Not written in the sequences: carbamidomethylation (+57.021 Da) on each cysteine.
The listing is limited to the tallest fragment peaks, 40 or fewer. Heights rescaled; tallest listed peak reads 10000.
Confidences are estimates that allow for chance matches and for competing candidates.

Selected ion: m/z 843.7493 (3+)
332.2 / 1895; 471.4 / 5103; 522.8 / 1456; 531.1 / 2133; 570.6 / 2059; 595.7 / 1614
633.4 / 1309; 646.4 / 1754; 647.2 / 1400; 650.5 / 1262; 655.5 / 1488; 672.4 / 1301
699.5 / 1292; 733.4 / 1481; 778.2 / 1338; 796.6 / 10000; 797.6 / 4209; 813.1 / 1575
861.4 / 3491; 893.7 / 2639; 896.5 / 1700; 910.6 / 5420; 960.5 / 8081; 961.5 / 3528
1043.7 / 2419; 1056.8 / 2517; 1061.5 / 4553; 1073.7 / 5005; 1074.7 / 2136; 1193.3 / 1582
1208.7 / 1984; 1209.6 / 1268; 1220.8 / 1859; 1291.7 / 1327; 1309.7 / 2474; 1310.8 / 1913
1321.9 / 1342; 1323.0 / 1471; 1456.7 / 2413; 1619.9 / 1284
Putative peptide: [Acetyl]-M[Oxidation]EREEQVTFTFYNPEVPKVK (secure, 99%)
Calculated mass: 2528.2257 Da
Mass error: +0.1 ppm
Share of listed intensity explained: 76%
Cleavages seen: 12 of 19
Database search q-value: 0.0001
Measured neutral mass: 2528.226 Da
Order not shown by the fragments: M1-E5, P17-K20
Annotation: 471.4: y4; 570.6: y5; 646.4: b10-H2O^2; 655.5: b10^2; 699.5: y6; 733.4: b5; 796.6: y7; 797.6: y7 M+1; 861.4: b6; 893.7: y8-NH3; 910.6: y8; 960.5: b7; 961.5: b7 M+1; 1061.5: b8; 1073.7: y9; 1074.7: y9 M+1; 1208.7: b9; 1209.6: b9 M+1; 1220.8: y10; 1291.7: b10-H2O; 1309.7: b10; 1310.8: b10 M+1; 1321.9: y11; 1456.7: b11; 1619.9: b12

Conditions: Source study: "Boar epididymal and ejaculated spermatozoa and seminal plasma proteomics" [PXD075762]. Sample source (organism): Sus scrofa domesticus. Sample conditions: strain: Pietrain; material: epididymal spermatozoa; health: mature fertile; fraction: gel band 14; extract: SDS extraction, SDS-PAGE in-gel tryptic digest. The proteins had been digested by trypsin. MS/MS on LTQ Orbitrap Velos, fragmentation by CID. MS2 resolution: low (0.5 m/z tolerance).